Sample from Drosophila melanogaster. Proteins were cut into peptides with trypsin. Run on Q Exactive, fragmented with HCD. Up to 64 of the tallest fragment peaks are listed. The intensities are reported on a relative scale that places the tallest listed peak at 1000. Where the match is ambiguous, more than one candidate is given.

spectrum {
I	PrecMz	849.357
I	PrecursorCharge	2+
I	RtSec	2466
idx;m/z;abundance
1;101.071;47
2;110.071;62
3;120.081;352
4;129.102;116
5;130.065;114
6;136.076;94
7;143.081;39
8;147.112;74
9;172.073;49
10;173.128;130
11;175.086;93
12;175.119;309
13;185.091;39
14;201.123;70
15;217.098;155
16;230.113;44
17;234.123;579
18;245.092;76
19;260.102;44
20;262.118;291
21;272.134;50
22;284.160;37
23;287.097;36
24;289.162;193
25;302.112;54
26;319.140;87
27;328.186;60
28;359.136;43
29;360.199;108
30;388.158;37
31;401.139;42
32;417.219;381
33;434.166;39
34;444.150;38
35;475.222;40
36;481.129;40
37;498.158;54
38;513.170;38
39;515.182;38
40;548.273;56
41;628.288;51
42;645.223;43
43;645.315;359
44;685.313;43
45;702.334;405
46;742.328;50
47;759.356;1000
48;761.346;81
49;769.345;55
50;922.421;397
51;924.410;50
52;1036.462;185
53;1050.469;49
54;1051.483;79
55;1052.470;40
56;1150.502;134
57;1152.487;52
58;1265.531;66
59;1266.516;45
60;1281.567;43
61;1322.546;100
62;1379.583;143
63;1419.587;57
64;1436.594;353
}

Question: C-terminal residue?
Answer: That is arginine (R).

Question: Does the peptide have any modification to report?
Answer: Yes, the peptide has deamidation on N6.

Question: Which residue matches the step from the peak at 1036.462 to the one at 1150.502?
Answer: The gap equals 114.040 and corresponds to asparagine (N), which has a residue mass of 114.043.

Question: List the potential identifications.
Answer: NFGGGN[Deamidated]NNYGGPMGANR
Probability: 98%

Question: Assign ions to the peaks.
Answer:
mz,ion
120.08,imm F
136.08,imm Y
172.07,int GGG
175.12,y1
234.12,a2
245.09,b2-NH3
262.12,b2
272.13,y2-NH3
287.10,int GN[Deamidated]N
289.16,y2
302.11,b3-NH3
319.14,b3
359.14,b4-NH3
360.20,y3
401.14,int GN[Deamidated]NN
417.22,y4
628.29,y6-NH3
645.22,b7-NH3
645.32,y6
685.31,y7-NH3
702.33,y7
742.33,y8-NH3
759.36,y8
922.42,y9
1036.46,y10
1150.50,y11
1265.53,y12
1322.55,y13
1379.58,y14
1436.59,y15

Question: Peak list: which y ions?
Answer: y1, y2, y3, y4, y6, y7, y8, y9, y10, y11, y12, y13, y14 and y15.

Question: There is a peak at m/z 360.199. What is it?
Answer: m/z 360.199 corresponds to y3, i.e. the last 3 residues (ANR), charge 1+.

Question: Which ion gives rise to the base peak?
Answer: The peak at m/z 759.356 is assigned to y8, which represents the last 8 residues (GGPMGANR), charge 1+.

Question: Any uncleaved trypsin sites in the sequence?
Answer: None.